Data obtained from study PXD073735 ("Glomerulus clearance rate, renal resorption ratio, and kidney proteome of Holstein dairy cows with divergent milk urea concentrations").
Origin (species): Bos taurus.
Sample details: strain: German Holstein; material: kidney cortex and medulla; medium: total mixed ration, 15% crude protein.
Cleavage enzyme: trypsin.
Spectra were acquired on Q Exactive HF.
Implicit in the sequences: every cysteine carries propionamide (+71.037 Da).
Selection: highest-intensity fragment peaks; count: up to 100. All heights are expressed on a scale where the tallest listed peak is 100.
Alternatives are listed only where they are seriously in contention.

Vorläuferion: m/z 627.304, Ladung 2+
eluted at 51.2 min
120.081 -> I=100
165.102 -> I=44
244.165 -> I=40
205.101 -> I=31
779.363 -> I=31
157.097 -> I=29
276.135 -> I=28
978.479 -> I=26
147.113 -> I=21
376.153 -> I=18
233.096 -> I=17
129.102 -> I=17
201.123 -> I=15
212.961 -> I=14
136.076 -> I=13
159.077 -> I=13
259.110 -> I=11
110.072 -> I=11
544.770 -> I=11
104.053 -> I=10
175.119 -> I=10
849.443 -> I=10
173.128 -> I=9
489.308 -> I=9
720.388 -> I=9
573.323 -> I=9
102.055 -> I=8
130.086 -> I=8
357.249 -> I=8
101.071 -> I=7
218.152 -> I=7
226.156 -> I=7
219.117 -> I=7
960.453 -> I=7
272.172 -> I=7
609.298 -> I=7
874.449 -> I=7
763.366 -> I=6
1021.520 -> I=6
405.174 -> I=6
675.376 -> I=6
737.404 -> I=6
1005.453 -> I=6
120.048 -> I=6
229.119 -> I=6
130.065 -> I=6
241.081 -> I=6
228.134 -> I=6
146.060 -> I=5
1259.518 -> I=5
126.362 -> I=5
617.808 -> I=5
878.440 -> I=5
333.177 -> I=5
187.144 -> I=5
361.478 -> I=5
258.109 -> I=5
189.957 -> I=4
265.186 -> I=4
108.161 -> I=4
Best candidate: FQEEFSELPK
Estimated confidence: 0.99
Elemental formula: C58H84N12O19 | Theoretical neutral mass: 1252.5976 Da | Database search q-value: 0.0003 | Protein match: Phosphatidylinositol phosphatase PTPRQ (PTPRQ, E1B755) | Position in protein: 2004-2013 | Protein's organism: Bos taurus | Precursor neutral mass: 1252.593 Da | Order not fixed by the main ion series: F1-Q2, S6-E7
Ions assigned:
immonium Q: 101.071
immonium E: 102.055
immonium F: 120.081
y1-H2O: 129.102
y1-NH3: 130.086
y1: 147.113
y2-H2O: 226.156
y2: 244.165
b2-NH3: 259.110
b2: 276.135
y3: 357.249
b3: 405.174
y9-H2O++: 544.770
y5: 573.323
y6: 720.388
y7: 849.443
y8-H2O: 960.453
y8: 978.479